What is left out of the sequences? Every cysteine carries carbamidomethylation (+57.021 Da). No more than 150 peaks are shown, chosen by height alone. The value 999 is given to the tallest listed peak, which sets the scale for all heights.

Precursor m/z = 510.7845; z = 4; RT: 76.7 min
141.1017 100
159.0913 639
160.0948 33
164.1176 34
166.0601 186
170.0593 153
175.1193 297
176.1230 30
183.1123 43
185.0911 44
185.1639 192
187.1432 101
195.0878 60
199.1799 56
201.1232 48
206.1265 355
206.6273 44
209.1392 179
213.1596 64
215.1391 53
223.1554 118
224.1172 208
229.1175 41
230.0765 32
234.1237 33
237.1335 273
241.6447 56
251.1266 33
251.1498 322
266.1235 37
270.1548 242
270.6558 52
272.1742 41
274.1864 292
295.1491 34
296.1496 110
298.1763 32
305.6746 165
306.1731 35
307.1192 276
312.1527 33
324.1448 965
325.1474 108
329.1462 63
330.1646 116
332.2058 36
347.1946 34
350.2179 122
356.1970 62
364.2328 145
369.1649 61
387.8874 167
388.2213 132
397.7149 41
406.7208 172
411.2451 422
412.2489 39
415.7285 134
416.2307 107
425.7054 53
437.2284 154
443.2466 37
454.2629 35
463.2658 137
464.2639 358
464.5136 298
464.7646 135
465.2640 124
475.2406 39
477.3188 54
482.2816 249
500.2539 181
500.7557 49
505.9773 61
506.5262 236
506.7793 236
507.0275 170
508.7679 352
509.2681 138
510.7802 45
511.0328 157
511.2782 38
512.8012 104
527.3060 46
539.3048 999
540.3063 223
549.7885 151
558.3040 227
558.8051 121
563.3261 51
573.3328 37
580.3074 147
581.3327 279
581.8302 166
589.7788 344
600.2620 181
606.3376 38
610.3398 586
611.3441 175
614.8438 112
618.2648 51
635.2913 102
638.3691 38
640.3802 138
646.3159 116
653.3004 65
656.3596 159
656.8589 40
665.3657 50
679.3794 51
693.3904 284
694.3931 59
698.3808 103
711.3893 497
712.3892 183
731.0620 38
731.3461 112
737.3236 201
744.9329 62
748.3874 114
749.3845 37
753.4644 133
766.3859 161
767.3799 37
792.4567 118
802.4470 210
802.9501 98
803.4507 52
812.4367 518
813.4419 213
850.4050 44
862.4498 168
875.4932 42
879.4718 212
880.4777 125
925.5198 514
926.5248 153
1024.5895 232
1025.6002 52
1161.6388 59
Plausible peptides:
- WHIDTILHVLTTAGAHVR | 0.99
PTMs: none; Calculated monoisotopic mass: 2039.1065 Da; Intensity explained: 72%; Cleavages seen: 17 of 17; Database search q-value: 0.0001; Precursor neutral mass: 2039.109 Da; Residues the ladder does not order: none
What each peak is:
y1 175.1193
y2 274.1864
y3 411.2451
y3^2 206.1265
y4 482.2816
y4^2 241.6447
y5 539.3048
y5^2 270.1548
y6 610.3398
y6^2 305.6746
y7 711.3893
y7^2 356.1970
y8 812.4367
y8^2 406.7208
y9 925.5198
y9^2 463.2658
y10 1024.5895
y10^2 512.8012
y11 1161.6388
y11^2 581.3327
y11^3 387.8874
y14^2 744.9329
y15^2 802.4470
y17^4 464.2639
b2 324.1448
b3 437.2284
b5 653.3004
b6 766.3859
b7 879.4718
b8^2 508.7679
b9^2 558.3040
b10^2 614.8438
b11^2 665.3657
y7-H2O^2 347.1946
y8-H2O^2 397.7149
y9-H2O^2 454.2629
b5-H2O 635.2913
b11-H2O^2 656.3596
a2 296.1496
precursor-NH3^4 506.5262
precursor^4 510.7802
VL-CO internal 185.1639
TI-CO internal 187.1432
ID-CO internal 201.1232
HV-CO internal 209.1392
VL internal 213.1596
TI internal 215.1391
ID internal 229.1175
HV internal 237.1335
GAH internal 266.1235
IDT-H2O internal 312.1527
IDT internal 330.1646
LHV internal 350.2179
IDTI internal 443.2466
W immonium 159.0913
W immonium+i 160.0948
y1+i 176.1230
y3^2+i 206.6273
y5^2+i 270.6558
y6^2+i 306.1731
b2+i 325.1474
y11^3+i 388.2213
y3+i 412.2489
y17^4+i 464.5136
y17^4+2i 464.7646
precursor-NH3^4+i 506.7793
precursor-NH3^4+2i 507.0275
b8^2+i 509.2681
y5+i 540.3063
b9^2+i 558.8051
y11^2+i 581.8302
y6+i 611.3441
b11-H2O^2+i 656.8589
y7+i 712.3892
y15^2+i 802.9501
y15^2+2i 803.4507
y8+i 813.4419
b7+i 880.4777
y9+i 926.5248
y10+i 1025.6002
Likely also present: LHLIYLINDVLHHCQR [z=4] - b2 251.1498, b3 364.2328, b4 477.3188, y4 600.2620, b5 640.3802, y5 737.3236, b6 753.4644, y6 850.4050

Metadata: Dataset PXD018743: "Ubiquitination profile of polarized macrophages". The sample was prepared from Mus musculus. Experimental condition: material: macrophages; treatment: interleukin-4; extract: K-ε-GG ubiquitin remnant peptide enrichment. Protein digestion was performed with trypsin. These are HCD spectra acquired on Q Exactive.